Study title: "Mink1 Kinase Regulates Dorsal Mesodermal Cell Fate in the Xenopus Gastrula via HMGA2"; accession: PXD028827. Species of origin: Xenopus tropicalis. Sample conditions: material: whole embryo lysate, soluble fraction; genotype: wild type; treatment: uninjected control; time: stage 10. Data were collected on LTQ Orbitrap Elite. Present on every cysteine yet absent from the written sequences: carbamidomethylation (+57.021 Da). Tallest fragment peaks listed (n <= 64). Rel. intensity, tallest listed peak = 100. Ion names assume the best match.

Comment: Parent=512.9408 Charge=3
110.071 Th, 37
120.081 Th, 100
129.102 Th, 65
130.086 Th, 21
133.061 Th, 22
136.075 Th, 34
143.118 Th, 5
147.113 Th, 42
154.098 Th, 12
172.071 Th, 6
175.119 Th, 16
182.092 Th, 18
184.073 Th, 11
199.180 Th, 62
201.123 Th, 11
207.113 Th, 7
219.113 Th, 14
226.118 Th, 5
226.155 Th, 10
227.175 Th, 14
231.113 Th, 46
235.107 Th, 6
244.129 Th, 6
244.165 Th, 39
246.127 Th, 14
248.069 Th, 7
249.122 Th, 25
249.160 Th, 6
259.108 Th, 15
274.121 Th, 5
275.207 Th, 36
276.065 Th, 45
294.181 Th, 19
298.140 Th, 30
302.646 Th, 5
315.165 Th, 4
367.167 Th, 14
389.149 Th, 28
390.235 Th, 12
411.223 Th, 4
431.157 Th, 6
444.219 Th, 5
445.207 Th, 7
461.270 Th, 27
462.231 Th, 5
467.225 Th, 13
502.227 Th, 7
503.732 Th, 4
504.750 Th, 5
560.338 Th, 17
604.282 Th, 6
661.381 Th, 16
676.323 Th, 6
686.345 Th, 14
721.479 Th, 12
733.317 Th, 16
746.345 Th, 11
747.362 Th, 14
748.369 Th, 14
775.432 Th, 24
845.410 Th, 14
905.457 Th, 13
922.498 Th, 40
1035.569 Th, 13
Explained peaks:
y(1) 147.113
y(2) 275.207
y(3) 390.235
y(4) 461.270
y(5) 560.338
y(6) 661.381
y(7) 775.432
y(8) 922.498
y(9) 1035.569
b(2) 227.175
b(4) 502.227
y(1)-H2O 129.102
y(1)-NH3 130.086
a(2) 199.180
int(NTV) 315.165
int(IDC) 389.149
int(FNTV) 462.231
imm F 120.081
Candidate: IIDCLFNTVADKK
Est. probability: 99%
Other candidates: nothing close
Theoretical neutral mass: 1535.8018 Da
Precursor mass error: -0.8 ppm
Intensity explained: 45%
Cleavages seen: 10 of 12